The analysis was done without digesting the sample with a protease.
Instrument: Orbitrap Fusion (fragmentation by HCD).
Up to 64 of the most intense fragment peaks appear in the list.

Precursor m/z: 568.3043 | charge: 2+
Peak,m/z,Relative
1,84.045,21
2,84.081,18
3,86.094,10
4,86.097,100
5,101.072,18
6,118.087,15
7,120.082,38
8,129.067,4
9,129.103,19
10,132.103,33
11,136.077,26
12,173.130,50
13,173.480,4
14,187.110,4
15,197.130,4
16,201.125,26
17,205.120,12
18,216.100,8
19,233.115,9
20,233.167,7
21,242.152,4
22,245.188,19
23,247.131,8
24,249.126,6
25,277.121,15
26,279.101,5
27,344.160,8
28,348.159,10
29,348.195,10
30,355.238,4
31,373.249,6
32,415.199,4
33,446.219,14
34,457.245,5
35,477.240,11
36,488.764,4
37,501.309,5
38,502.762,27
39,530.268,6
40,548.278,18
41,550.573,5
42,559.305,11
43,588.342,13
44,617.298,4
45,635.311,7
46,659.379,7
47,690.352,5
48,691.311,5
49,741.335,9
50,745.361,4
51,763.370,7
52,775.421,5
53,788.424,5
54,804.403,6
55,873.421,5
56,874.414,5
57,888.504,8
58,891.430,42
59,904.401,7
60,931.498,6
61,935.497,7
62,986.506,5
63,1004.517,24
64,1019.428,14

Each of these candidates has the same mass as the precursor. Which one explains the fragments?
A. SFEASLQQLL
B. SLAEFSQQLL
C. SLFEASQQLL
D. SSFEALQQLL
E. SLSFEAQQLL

Choose C, SLFEASQQLL.

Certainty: 0.99
Assignments:
84.045 → immonium E-18
86.097 → immonium L/I
101.072 → immonium Q
120.082 → immonium F
132.103 → y1
173.130 → a2
201.125 → b2
216.100 → internal SQ
242.152 → internal QL
245.188 → y2
249.126 → internal FE-28
277.121 → internal FE
344.160 → internal SQQ
348.159 → internal FEA
348.195 → b3
355.238 → y3-18
373.249 → y3
415.199 → internal ASQQ
457.245 → internal SQQL
477.240 → b4
501.309 → y4
530.268 → b5-18
548.278 → b5
559.305 → precursor-18^2+
588.342 → y5
617.298 → b6-18
635.311 → b6
659.379 → y6
745.361 → b7-18
763.370 → b7
788.424 → y7
873.421 → b8-18
891.430 → b8
935.497 → y8
986.506 → b9-18
1004.517 → b9